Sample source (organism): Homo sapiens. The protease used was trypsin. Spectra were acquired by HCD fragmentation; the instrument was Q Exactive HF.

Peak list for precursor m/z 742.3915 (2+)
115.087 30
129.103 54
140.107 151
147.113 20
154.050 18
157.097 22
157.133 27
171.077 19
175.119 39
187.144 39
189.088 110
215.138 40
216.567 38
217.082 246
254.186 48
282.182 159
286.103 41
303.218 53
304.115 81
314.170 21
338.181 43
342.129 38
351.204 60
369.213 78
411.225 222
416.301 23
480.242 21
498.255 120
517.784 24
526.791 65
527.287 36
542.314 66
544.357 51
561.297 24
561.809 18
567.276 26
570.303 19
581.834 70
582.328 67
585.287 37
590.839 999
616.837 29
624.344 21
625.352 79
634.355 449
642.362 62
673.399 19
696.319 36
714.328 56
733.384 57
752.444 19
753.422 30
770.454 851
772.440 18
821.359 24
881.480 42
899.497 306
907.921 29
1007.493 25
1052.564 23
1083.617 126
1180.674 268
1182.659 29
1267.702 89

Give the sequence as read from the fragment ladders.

Precursor m/z 742.3915 at 2+ works out to 1482.768 Da neutral mass.

y-ion series, C-terminus onward, starting at 19.018 (water plus a proton):
y1 147.113: +128.095 = K
y2 303.218: +156.105 = R
y3 416.301: +113.083 = L/I
y4 544.357: +128.056 = Q
y5 673.399: +129.042 = E
y6 770.454: +97.055 = P
y7 899.497: +129.043 = E
y 1083.617: +184.120 = a gap, perhaps A + L/I
y 1180.674: +97.057 = P
y 1267.702: +87.028 = S
From the last y ion to the whole peptide (MH+): 216.07 = a gap, perhaps C + L/I, or D + T, or E + S

b ladder (N-terminus first), start = proton (1.007):
b2 217.082: +216.075 = a gap, perhaps C + L/I, or D + T, or E + S
b3 304.115: +87.033 = S
b 585.287: +281.172 = a gap (residues unknown)
b 714.328: +129.041 = E

Putting the steps together: {216.075}SP{184.120}EPEQLRK. This is not a full sequence. Leu and Ile weigh the same, so both are written L.

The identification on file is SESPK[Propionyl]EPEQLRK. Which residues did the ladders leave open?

216.075 Da is SE, whose residues add up to 216.075.
184.120 Da is K[Propionyl], whose residues add up to 184.121.
The peptide's calculated mass is 1482.768 Da.

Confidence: fairly high, 90%
Fragment matches:
ion	m/z
y1-H2O	129.10
y1	147.11
a2	189.09
b2	217.08
internal PK[Propionyl]-CO	254.19
internal PK[Propionyl]	282.18
b3-H2O	286.10
y2	303.22
b3	304.12
internal K[Propionyl]E	314.17
internal SPK[Propionyl]-H2O	351.20
internal SPK[Propionyl]	369.21
internal PK[Propionyl]E	411.23
y3	416.30
internal ESPK[Propionyl]	498.26
y8++	542.31
y4	544.36
b5-H2O	567.28
y9-H2O++	581.83
y9-NH3++	582.33
b5	585.29
y9++	590.84
internal PEQLR	624.34
y10-H2O++	625.35
y10++	634.36
y5	673.40
b6-H2O	696.32
b6	714.33
precursor-H2O++	733.38
y6-H2O	752.44
y6-NH3	753.42
y6	770.45
y7-H2O	881.48
y7	899.50
y8	1083.62
y9	1180.67
y10	1267.70